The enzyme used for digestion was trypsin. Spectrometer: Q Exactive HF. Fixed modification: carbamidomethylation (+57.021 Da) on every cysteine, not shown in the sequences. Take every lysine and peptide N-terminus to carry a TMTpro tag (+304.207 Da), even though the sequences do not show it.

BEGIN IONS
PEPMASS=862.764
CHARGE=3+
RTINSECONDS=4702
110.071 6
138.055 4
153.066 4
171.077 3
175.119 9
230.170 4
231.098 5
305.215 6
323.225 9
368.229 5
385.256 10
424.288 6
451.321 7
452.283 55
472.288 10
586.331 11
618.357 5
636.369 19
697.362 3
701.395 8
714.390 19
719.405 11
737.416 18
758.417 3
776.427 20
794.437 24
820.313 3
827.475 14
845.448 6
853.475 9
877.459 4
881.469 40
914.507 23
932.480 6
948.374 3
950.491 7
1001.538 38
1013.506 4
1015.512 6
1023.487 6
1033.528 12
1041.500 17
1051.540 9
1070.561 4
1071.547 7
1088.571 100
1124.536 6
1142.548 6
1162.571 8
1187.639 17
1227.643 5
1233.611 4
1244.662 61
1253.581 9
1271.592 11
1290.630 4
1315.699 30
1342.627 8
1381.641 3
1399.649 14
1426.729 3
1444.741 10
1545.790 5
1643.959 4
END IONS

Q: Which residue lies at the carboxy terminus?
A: Arginine, written R.

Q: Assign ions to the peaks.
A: 175.119 = y1 | 231.098 = int(TE) | 305.215 = cleaved tag | 368.229 = y3-17 | 385.256 = y3 | 424.288 = a1 | 452.283 = b1 | 472.288 = y4 | 586.331 = y5 | 618.357 = b3-18 | 636.369 = b3 | 697.362 = y6-17 | 714.390 = y6 | 719.405 = b4-18 | 737.416 = b4 | 776.427 = b5-18 | 794.437 = b5 | 827.475 = y7 | 853.475 = a6 | 881.469 = b6 | 914.507 = y8 | 1001.538 = y9 | 1013.506 = a7 | 1023.487 = b7-18 | 1041.500 = b7 | 1070.561 = y10-18 | 1071.547 = y10-17 | 1088.571 = y10 | 1124.536 = b8-18 | 1142.548 = b8 | 1187.639 = y11 | 1227.643 = y12-17 | 1244.662 = y12 | 1253.581 = b9-18 | 1271.592 = b9 | 1315.699 = y13 | 1342.627 = b10 | 1381.641 = b11-18 | 1399.649 = b11 | 1426.729 = y14-18 | 1444.741 = y14 | 1545.790 = y15

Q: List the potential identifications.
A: FPSTGSCTEAGVSSSLQNSPIR
Confidence: near certain

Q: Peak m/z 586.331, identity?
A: The m/z 586.331 peak is y5, meaning the last 5 residues (NSPIR), charge 1+.

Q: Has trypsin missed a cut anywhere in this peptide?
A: None were missed.

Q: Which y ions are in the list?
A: y1, y3, y4, y5, y6, y7, y8, y9, y10, y11, y12, y13, y14 and y15.